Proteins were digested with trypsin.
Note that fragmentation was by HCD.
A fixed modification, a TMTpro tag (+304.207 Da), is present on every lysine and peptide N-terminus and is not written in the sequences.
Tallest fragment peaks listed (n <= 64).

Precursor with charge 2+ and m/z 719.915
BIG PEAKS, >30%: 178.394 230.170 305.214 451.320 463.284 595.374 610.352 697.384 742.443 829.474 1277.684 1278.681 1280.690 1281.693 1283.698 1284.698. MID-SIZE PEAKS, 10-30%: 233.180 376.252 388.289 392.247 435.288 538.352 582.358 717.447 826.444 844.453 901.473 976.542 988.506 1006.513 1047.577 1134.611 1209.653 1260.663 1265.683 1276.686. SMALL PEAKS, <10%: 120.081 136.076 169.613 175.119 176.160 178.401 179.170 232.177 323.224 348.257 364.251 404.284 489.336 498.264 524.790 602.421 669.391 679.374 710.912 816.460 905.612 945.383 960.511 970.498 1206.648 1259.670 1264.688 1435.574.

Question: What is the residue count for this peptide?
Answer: Residues: 8.

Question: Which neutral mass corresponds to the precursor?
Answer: Evaluating 2 × (m/z − 1.00728) gives 1437.815 Da.

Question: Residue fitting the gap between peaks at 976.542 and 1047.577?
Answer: Taking the difference yields 71.035, in agreement with alanine (A), residue mass 71.037.

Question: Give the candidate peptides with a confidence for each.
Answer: {"SAFSFGSK": "99%"}

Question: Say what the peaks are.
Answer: y(1) at 451.320; y(2) at 538.352; y(3) at 595.374; y(4) at 742.443; y(5) at 829.474; y(6) at 976.542; y(7) at 1047.577; b(1) at 392.247; b(2) at 463.284; b(3) at 610.352; b(4) at 697.384; b(5) at 844.453; b(6) at 901.473; b(7) at 988.506; b(4)-H2O at 679.374; b(5)-H2O at 826.444; b(7)-H2O at 970.498; a(1) at 364.251; a(2) at 435.288; a(3) at 582.358; a(4) at 669.391; a(5) at 816.460; a(7) at 960.511; p-H2O(2+) at 710.912; immonium F at 120.081; tag ion at 305.214

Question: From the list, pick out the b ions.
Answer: b1, b2, b3, b4, b5, b6 and b7.

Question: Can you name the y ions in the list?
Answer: y1, y2, y3, y4, y5, y6 and y7.

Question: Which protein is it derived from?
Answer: Nucleoporin NSP1 (NSP1, P14907), residues 548 to 555.